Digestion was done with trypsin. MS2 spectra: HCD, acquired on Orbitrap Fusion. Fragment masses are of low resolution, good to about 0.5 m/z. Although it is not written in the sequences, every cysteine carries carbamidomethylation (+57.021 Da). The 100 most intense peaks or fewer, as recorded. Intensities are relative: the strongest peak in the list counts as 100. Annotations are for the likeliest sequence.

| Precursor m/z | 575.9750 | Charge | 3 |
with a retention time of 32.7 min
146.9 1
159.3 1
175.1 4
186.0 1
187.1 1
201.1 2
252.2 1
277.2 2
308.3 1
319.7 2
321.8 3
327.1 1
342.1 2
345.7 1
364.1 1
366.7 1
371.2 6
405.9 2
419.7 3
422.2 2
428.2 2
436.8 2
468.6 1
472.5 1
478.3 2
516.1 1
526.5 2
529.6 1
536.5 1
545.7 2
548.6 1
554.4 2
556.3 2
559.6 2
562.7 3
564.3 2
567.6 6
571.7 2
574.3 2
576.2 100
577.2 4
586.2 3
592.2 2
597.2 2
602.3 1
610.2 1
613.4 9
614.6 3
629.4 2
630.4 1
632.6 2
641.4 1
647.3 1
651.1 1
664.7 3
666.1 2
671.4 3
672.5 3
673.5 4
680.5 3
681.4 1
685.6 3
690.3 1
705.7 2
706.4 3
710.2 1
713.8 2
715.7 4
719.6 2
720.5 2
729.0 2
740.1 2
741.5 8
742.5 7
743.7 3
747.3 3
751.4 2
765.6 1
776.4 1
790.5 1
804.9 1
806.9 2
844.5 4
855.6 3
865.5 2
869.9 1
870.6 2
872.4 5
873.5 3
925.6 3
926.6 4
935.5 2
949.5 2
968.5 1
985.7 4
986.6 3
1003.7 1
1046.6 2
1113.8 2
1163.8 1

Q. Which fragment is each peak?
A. 175.1 y1, 556.3 y4, 741.5 y6, 925.6 y8, 562.7 y10^2, 602.3 b5, 673.5 b6, 872.4 b8, 436.8 b8^2, 985.7 b9, 1113.8 b10, 586.2 b11^2, 776.4 b14^2, 613.4 y5 or y11^2, 873.5 b8 M+1, 986.6 b9 M+1

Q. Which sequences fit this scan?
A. NTRETAQAIKGMHIR [confident]

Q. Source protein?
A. Large ribosomal subunit protein uL22 (RPL17, P18621), residues 28 to 42.

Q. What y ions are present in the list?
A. y1, y4, y6, y8 and y10.

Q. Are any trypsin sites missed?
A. Count: 2. Location: after R3 and K10.